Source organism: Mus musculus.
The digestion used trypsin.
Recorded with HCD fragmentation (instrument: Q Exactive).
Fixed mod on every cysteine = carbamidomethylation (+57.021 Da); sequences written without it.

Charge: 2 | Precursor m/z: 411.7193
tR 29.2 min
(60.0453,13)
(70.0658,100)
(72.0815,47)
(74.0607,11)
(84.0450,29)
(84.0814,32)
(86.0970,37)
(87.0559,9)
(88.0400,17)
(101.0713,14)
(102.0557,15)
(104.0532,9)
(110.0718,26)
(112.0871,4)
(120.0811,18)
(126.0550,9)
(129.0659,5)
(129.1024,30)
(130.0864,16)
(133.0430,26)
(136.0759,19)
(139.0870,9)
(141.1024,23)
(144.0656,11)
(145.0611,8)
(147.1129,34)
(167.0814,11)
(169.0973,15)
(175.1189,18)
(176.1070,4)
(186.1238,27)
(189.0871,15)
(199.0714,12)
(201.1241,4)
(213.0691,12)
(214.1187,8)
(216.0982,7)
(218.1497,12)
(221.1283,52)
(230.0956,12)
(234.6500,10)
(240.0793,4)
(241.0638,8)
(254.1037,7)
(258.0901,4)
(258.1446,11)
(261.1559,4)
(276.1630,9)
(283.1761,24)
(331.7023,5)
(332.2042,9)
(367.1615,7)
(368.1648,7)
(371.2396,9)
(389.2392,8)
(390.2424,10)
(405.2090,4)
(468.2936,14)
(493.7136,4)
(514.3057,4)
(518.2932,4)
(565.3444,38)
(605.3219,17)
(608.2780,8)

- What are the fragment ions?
  y1 +R	175.1189
y3 +PV	371.2396
y4 +P	468.2936
y4^2	234.6500
y5 +P	565.3444
y5^2	283.1761
y6^2 +P	331.7023
b2 +CP	258.0901
b2-18	240.0793
a1	133.0430
a2	230.0956
imm P	70.0658
imm V	72.0815
imm R-17	112.0871

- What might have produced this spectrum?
  CPPPPVR [very likely, 95%]

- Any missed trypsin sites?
  No missed cleavages.

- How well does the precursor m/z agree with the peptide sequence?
  +2.7 ppm, based on a calculated m/z of 411.7182.

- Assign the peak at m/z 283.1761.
  You are looking at y5^2 at m/z 283.1761, which corresponds to the last 5 residues (PPPVR), charge 2+.